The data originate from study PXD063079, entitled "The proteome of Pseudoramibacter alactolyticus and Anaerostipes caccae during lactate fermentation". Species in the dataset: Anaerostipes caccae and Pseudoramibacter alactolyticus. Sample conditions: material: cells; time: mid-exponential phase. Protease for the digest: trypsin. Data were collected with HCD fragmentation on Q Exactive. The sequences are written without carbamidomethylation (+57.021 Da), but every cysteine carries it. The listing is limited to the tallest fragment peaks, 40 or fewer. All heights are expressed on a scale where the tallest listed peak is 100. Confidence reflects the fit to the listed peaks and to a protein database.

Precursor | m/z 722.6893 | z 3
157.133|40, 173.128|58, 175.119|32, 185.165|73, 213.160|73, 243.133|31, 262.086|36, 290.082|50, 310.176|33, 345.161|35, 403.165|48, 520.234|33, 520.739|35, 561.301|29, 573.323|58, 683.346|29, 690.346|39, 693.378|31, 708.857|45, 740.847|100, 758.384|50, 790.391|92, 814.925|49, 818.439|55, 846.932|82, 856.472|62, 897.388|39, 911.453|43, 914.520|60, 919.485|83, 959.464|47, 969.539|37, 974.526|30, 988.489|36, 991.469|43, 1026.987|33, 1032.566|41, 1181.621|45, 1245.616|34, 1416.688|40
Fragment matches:
mz,ion
175.119,y1
561.301,y5
690.346,y6
818.439,y7
919.485,y8
1032.566,y9
683.346,y12^2
740.847,y13^2
790.391,y14^2
846.932,y15^2
911.453,y16^2
991.469,y17^2
1026.987,y18^2
345.161,b3
708.857,y13-CH4SO^2
959.464,y17-CH4SO^2
157.133,a2
185.165,int LV-CO
213.160,int LV
243.133,int EL
262.086,int CE-CO
290.082,int CE
403.165,int CEL
Proposed peptides:
1. IACELVDEGM(ox)ITKEEAVSR | very high, 99%
Formula: C89H152N24O34S2 | Share of listed intensity explained: 62% | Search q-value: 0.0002 | Protein match: Pyruvate, phosphate dikinase (ppdK, B0MAG9) | Protein positions: 349-367 | Species: Anaerostipes caccae | Measured neutral mass: 2165.046 Da